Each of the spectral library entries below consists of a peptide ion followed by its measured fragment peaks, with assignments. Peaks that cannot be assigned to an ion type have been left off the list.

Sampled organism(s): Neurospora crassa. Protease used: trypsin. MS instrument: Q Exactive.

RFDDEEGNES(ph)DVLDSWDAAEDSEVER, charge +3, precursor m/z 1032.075
102.055	18	imm(E)
120.081	34	imm(F)
159.092	100	imm(W)
175.119	83	y1
203.067	21	internal-DS
229.118	22	internal-LD
246.124	19	internal-SW-CO
274.119	19	internal-SW
302.112	22	internal-WD
304.162	29	y2
316.150	16	internal-LDS
389.147	21	internal-DSW
403.230	34	y3
419.205	21	b3
532.274	13	y4
534.231	40	b4
546.716	15	b9++
619.306	66	y5
638.741	33	b11-H3PO4++
663.269	30	b5
716.323	19	y6-H2O
734.332	50	y6
792.317	56	b6
845.369	16	y7-H2O
863.375	53	y7
916.410	16	y8-H2O
934.412	68	y8
963.375	28	b8
987.433	23	y9-H2O
1005.451	60	y9
1092.433	13	b9
1102.471	24	y10-H2O
1103.460	13	y10-NH3
1120.475	66	y10
1276.476	26	b11-H3PO4
1306.558	13	y11
1375.535	17	b12-H3PO4
1393.593	18	y12
1508.614	13	y13
P(correct): 0.99

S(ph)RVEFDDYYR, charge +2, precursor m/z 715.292
102.056	4	imm(E)
112.087	6	imm(R-NH3)
120.081	8	imm(F)
136.076	42	imm(Y)
157.109	2	y1-H2O
158.093	9	y1-NH3
175.119	39	y1
226.132	7	b2-H3PO4
321.156	10	y2-NH3
338.183	3	y2
454.241	7	b4-H3PO4
484.222	3	y3-NH3
501.246	42	y3
616.272	20	y4
623.280	2	y9-NH3++
631.796	14	y9++
666.305	100	p-H3PO4++
731.294	4	y5
831.364	35	b7-H3PO4
878.364	9	y6
989.408	3	y7-H2O
994.422	8	b8-H3PO4
1007.403	10	y7
1106.480	10	y8
1157.500	1	b9-H3PO4
P(correct): 0.99